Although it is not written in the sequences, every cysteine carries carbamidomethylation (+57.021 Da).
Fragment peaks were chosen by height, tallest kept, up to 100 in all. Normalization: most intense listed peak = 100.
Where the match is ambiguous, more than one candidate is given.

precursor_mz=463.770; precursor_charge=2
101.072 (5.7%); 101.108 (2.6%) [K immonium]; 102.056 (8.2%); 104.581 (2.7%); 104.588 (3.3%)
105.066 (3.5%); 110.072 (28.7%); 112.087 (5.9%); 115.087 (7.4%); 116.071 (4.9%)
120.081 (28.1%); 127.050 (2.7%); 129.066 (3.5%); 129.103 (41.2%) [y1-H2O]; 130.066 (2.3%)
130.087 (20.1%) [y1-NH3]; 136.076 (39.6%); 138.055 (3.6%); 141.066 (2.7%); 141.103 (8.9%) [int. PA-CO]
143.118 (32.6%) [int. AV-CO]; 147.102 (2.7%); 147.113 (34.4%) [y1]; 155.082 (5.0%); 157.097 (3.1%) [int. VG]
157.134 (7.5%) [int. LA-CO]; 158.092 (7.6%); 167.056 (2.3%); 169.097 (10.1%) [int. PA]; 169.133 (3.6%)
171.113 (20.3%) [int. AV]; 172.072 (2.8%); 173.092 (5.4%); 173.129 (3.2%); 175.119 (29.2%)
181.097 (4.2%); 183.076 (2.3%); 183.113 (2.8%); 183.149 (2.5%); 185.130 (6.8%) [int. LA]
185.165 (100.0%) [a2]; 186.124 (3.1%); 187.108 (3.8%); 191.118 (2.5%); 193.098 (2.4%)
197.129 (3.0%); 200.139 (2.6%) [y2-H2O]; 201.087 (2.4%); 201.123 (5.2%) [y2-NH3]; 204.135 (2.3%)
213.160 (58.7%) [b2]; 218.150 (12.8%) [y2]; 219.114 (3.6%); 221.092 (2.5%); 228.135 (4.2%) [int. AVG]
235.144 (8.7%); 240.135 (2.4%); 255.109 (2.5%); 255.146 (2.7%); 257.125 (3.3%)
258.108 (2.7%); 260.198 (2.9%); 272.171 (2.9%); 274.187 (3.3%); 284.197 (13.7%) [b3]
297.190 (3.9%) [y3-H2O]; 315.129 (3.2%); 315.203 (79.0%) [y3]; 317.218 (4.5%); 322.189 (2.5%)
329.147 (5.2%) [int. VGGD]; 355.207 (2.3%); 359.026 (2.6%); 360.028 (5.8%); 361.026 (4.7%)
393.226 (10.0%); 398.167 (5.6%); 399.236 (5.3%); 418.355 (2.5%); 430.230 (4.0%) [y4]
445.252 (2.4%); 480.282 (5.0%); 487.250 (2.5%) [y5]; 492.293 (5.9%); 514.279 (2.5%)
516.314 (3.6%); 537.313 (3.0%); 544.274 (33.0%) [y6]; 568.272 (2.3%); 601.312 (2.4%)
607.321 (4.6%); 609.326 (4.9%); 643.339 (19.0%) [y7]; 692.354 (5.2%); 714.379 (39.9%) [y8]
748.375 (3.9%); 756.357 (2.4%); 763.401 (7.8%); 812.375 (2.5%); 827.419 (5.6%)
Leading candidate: VLAVGGDPAK, probability 99%
Modified residues: none | Theoretical neutral mass: 925.5233 Da | Explained intensity: 59% | Bonds covered: 8 of 9 | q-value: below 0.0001 | Species: Bordetella bronchiseptica | Order taken from the database: V1-L2

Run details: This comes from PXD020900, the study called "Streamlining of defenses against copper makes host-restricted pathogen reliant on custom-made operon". organism=Bordetella bronchiseptica. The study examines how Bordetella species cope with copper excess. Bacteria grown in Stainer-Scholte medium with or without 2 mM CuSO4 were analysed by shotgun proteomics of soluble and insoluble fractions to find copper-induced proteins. The sample: material: cells; medium: Stainer-Scholte medium. Digested with trypsin. Data acquired on Q Exactive.